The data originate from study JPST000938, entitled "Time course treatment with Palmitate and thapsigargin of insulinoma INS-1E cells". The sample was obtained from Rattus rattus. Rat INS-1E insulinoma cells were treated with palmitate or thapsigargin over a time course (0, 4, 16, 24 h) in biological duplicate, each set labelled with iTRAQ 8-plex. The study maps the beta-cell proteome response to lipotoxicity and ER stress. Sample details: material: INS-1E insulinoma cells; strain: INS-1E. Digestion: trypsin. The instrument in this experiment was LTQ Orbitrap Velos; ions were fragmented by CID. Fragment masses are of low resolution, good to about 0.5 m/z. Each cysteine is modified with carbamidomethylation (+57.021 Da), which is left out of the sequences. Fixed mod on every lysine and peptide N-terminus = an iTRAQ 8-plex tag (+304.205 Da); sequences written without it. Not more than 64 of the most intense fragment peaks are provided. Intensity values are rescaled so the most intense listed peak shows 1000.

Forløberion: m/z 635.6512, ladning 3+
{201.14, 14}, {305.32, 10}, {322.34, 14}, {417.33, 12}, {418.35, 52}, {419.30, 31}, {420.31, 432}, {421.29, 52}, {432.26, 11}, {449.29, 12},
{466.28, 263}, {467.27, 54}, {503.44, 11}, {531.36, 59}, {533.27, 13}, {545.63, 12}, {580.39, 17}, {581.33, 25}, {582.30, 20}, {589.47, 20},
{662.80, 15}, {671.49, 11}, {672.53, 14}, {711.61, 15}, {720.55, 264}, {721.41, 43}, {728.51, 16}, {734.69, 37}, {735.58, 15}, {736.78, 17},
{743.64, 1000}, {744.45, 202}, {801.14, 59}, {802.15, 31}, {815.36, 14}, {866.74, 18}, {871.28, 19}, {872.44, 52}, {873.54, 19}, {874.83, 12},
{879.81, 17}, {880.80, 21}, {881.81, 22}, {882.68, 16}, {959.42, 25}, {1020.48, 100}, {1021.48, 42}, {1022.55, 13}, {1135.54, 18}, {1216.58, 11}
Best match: DLREQSGSFDYQR
Estimated probability: 0.99
Formula: C74[13C]7H125N24[15N]O28
Monoisotopic mass: 1903.9331 Da
Error: -0.7 ppm
Matched intensity: 68%
From protein: DENN domain containing 1A (Dennd1a, A0ABK0LPF5)
Location: 696-708
Precursor neutral mass: 1903.932 Da
Peak assignments:
  743.64 y12^2
  420.31 b1
  720.55 b10^2
  466.28 y3
  467.27 y3 iso1
  872.44 y7
  421.29 b1 iso1
  581.33 y4
  959.42 y8
  589.47 b8^2
  873.54 y7 iso1
  815.36 y6
  1216.58 y10